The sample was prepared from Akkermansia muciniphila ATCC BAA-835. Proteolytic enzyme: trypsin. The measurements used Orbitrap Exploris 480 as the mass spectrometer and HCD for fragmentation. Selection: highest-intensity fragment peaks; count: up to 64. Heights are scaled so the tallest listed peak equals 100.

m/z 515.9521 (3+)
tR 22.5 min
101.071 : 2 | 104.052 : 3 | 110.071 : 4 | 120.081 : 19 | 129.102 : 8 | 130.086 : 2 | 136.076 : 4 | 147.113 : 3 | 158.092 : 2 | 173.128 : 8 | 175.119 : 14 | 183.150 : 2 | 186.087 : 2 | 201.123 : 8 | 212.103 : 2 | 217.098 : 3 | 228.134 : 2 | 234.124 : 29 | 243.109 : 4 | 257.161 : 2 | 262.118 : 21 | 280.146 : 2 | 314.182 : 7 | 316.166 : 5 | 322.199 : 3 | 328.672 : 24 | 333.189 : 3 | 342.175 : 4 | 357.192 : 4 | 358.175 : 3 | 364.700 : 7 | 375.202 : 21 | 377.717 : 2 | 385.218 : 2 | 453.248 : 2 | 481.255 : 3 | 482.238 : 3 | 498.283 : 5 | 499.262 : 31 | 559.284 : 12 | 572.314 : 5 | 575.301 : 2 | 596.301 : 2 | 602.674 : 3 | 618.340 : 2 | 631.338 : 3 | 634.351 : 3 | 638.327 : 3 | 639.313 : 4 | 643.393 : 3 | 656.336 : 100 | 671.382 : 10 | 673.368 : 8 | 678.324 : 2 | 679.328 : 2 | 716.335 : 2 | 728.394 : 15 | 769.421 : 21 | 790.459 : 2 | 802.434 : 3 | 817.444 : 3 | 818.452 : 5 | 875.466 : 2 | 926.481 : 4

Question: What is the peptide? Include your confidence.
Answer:
1) TVNRTVFPNLQEK - 0.99

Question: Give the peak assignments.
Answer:
101.071,Imm-Q
120.081,Imm-F
129.102,y1-H2O
130.086,y1-NH3
147.113,y1
173.128,a2
201.123,b2
364.700,y6^2
572.314,b5
631.338,y5
643.393,a6
671.382,b6
673.368,y11^2
728.394,y6
790.459,a7
818.452,b7
875.466,y7
Likely interfering peptide: NFLPPESAR [z=2] - y1 175.119, b2 262.118, y3 333.189, b3 375.202, y5 559.284, y6 656.336, y7 769.421